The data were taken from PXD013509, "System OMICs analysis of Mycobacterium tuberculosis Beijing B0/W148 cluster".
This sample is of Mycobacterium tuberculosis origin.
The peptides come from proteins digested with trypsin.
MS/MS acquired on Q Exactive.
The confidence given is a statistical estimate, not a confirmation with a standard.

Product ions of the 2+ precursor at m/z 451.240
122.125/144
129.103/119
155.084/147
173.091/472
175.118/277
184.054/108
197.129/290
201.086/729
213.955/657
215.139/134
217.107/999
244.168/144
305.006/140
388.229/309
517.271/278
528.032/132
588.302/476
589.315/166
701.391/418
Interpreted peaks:
- a2, 173.091
- y1, 175.118
- b2, 201.086
- y4, 388.229
- y5, 517.271
- y6, 588.302
- y7, 701.391
Putative peptide: AELAEAAAR
Probability: 99%
Modified residues: none; Molecular formula: C37H64N12O14; Monoisotopic mass: 900.4665 Da; Protein: Probable aminotransferase Rv3329 (Rv3329, O53379); Species: Mycobacterium tuberculosis; Neutral mass: 900.465 Da